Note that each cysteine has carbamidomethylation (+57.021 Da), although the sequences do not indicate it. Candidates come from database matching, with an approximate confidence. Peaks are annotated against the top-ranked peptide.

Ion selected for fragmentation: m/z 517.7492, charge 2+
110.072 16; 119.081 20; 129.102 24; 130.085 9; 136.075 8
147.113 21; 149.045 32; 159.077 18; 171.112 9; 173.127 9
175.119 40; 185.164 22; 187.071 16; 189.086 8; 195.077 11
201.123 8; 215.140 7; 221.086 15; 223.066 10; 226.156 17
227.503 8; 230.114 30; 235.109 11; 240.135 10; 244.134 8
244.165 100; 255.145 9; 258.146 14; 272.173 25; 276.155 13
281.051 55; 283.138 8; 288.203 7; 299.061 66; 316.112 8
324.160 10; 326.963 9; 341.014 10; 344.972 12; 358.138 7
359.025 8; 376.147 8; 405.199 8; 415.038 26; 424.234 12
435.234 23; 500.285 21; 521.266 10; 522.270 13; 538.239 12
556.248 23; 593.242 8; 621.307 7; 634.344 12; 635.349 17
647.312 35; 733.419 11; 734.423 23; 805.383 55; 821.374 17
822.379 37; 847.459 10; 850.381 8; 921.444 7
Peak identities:
y1 +R 175.119
y2 +P 272.173
y3 +Y 435.234
y5 +PD 647.312
y5^2 324.160
y7 +GT 805.383
b2 +TQ 230.114
y2-NH3 255.145
int. PDY 376.147
imm(Y) 136.075
Candidate sequences:
  TQGTPDYPR: very high, 99%
Mods: none
Formula: C44H67N13O16
Monoisotopic mass: 1033.4829 Da
Bond coverage: 5 of 8
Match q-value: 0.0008
Protein match: Large ribosomal subunit protein mL49 (MRPL49, Q5EA71)
Protein positions: 29-37
Observed mass: 1033.484 Da
Termini: one end was not made by the enzyme

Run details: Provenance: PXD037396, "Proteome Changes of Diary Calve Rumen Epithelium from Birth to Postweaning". Material from Bos taurus was analysed. Recorded for this sample: strain: Holstein; material: rumen epithelium. Digestion was done with trypsin. MS/MS on Q Exactive HF, fragmentation by HCD.